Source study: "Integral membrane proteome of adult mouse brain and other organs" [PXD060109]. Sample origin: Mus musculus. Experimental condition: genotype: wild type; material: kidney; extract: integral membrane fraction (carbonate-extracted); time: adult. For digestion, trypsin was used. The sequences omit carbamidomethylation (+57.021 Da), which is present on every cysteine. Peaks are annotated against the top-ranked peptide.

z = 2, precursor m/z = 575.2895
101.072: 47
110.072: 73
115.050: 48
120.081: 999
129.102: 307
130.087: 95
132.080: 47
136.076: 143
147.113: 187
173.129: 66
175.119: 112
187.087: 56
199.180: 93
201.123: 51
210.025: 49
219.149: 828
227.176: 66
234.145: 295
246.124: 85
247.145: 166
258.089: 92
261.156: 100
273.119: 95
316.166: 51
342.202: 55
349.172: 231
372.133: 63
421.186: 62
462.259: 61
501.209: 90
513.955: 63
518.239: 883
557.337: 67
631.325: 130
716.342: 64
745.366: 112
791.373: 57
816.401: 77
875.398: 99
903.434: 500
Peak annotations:
120.081  imm. F
129.102  y1-H2O
130.087  y1-NH3
147.113  y1
219.149  a2
247.145  b2
258.089  internal PC
261.156  y2
273.119  internal SAN
316.166  y5 2+
372.133  internal PCN
421.186  y3
501.209  y4-NH3
518.239  y4
631.325  y5
745.366  y6
816.401  y7
903.434  y8
Best match: FVSANLPCNK
Chance of being right: 99%
Runners-up: nothing close
PTMs: only the fixed ones | Calculated monoisotopic mass: 1148.5648 Da | Precursor error: -0.3 ppm | Bond coverage: 8 of 9 | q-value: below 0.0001 | From protein: Receptor-type tyrosine-protein phosphatase F (Ptprf, A2A8L5) | Position in protein: 1647-1656 | Taxon: Mus musculus | Neutral mass: 1148.564 Da